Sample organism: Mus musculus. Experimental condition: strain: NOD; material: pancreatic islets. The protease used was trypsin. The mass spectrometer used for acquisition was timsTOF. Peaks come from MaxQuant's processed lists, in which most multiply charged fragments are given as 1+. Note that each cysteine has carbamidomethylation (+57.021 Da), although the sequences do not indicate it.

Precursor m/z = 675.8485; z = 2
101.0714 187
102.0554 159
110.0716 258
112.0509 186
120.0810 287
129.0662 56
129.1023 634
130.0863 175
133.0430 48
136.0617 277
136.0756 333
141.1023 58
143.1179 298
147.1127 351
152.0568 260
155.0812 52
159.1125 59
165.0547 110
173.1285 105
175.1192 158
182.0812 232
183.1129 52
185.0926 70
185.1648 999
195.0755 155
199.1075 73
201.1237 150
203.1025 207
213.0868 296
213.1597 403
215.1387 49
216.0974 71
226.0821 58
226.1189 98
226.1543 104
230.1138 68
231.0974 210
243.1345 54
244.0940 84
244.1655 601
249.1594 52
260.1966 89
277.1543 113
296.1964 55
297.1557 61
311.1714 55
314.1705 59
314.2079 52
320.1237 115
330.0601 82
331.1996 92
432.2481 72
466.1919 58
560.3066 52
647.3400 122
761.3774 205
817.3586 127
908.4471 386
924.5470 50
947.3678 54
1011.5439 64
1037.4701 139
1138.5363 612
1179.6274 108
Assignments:
- y1, 147.1127
- y2, 244.1655
- y3, 331.1996
- y4, 432.2481
- y5, 560.3066
- y6, 647.3400
- y7, 761.3774
- y8, 908.4471
- y10, 1138.5363
- b2, 213.1597
- b3, 314.2079
- y1-18, 129.1023
- y1-17, 130.0863
- y2-18, 226.1543
- y3-17, 314.1705
- b3-18, 296.1964
- a2, 185.1648
- int. VT-28, 173.1285
- int. VT-18, 183.1129
- int. SP, 185.0926
- int. VT, 201.1237
- int. TE-28, 203.1025
- int. TE-18, 213.0868
- int. SQ, 216.0974
- int. QT, 230.1138
- int. TE, 231.0974
- imm. Q, 101.0714
- imm. E, 102.0554
- imm. F, 120.0810
Proposed peptide: LVTEFNSQTSPK (secure)
Elemental formula: C59H95N15O21
Calculated mass: 1349.6827 Da
Mass error: -0.2 ppm
Share of listed intensity explained: 62%
Bond coverage: 10 of 11
Taxon: Mus musculus
Precursor neutral mass: 1349.682 Da
Peptide ends: one end was not made by the enzyme
Order not shown by the fragments: L1-V2